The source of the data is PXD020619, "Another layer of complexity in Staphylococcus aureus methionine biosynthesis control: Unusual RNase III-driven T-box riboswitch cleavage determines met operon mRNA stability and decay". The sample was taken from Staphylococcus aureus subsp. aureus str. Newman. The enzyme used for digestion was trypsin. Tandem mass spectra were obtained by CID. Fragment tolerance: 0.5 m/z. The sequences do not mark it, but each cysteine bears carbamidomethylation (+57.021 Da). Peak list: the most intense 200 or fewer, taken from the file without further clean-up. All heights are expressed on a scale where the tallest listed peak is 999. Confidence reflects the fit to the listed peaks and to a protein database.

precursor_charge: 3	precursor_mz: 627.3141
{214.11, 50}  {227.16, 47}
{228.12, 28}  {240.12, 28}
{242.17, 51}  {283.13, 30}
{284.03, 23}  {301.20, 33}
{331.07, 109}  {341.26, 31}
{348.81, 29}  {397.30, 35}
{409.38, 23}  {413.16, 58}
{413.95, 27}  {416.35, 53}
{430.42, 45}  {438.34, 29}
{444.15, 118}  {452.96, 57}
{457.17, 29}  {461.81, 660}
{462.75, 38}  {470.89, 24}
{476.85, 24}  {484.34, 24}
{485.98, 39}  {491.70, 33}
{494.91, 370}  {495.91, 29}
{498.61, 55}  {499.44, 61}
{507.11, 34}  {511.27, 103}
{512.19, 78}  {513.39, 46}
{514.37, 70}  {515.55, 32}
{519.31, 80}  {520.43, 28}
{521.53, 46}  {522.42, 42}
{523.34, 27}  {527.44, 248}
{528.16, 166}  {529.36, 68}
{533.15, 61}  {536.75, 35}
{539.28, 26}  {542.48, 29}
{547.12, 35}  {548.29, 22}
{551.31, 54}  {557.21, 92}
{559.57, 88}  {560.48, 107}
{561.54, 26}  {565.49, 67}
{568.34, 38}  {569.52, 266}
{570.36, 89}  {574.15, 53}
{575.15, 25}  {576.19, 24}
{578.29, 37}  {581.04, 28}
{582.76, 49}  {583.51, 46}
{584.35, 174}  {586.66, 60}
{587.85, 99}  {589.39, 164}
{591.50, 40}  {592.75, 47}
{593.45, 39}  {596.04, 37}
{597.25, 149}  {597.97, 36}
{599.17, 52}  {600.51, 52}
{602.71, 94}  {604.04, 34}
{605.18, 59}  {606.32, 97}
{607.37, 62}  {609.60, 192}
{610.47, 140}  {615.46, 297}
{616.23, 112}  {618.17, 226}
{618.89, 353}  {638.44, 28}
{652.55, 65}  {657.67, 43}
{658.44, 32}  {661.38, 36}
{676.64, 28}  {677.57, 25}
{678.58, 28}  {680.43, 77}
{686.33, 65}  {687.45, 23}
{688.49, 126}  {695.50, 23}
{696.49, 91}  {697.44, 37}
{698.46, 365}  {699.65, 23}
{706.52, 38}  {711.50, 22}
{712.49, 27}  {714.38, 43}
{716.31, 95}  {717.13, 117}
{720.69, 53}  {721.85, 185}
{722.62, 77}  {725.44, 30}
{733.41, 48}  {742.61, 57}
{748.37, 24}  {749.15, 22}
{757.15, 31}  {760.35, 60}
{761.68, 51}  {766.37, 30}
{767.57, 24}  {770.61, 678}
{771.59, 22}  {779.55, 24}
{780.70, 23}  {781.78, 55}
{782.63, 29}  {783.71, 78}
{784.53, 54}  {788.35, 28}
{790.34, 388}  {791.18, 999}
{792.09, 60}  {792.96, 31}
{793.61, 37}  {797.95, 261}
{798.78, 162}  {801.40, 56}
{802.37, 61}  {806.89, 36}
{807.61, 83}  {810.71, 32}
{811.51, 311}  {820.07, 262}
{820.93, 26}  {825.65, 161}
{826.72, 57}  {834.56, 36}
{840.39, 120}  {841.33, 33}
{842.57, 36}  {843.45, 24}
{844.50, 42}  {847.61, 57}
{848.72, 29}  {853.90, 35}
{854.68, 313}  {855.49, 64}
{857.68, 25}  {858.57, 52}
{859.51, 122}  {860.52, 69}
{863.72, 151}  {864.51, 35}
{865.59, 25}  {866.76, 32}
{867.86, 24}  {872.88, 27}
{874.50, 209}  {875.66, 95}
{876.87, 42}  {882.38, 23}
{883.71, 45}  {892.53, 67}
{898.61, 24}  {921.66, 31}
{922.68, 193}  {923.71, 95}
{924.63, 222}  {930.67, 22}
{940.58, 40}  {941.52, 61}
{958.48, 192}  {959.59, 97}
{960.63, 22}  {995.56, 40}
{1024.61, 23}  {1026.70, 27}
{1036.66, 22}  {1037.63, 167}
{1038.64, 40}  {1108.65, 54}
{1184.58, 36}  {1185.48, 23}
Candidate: NSVHYEEVPEVEFK(+8)R(+10), secure
Mods: a heavy SILAC label on K14 and a heavy SILAC label on R15
Error: -1.4 ppm
Backbone bonds with an ion: 7 of 14
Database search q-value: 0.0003
Protein match: Uncharacterized protein (NWMN_0115, A0A0H3K6D1)
Assigned peaks: 461.81 [y7^2], 511.27 [y8^2], 519.31 [b9-H2O^2], 527.44 [y12^3], 528.16 [b9^2], 597.25 [y4], 696.49 [y5], 697.44 [y5+i], 721.85 [y11^2], 790.34 [y12^2], 825.65 [y6], 826.72 [y6+i], 859.51 [b7], 860.52 [b7+i], 922.68 [y7], 923.71 [y7+i], 958.48 [b8], 959.59 [b8+i], 1184.58 [b10], 1185.48 [b10+i]